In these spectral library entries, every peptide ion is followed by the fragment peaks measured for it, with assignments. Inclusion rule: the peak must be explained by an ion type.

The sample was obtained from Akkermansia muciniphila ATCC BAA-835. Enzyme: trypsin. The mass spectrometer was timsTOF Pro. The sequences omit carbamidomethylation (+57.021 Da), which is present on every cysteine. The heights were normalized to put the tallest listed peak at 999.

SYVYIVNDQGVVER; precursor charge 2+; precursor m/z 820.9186
{223.109, 170} "a2",
{251.103, 362} "b2",
{263.138, 98} "YV internal",
{304.162, 109} "y2",
{350.170, 897} "b3",
{376.221, 124} "VYI internal",
{403.229, 424} "y3",
{426.201, 67} "YVY internal",
{475.291, 57} "VYIV internal",
{485.238, 166} "a4",
{495.219, 62} "b4-H2O",
{502.297, 50} "y4",
{508.260, 46} "y9^2",
{513.232, 977} "b4",
{559.318, 191} "y5",
{598.318, 255} "a5",
{608.304, 222} "b5-H2O",
{626.315, 999} "b5",
{637.823, 48} "y11-NH3^2",
{687.373, 361} "y6",
{707.374, 105} "b6-H2O",
{725.384, 361} "b6",
{777.405, 75} "y13^2",
{802.401, 434} "y7",
{839.427, 36} "b7",
{916.445, 954} "y8",
{954.450, 41} "b8",
{1015.512, 940} "y9",
{1128.600, 263} "y10",
{1291.660, 515} "y11",
{1320.634, 45} "b12-NH3",
{1390.733, 433} "y12",
{1640.819, 511} "parent"
Match probability: 99%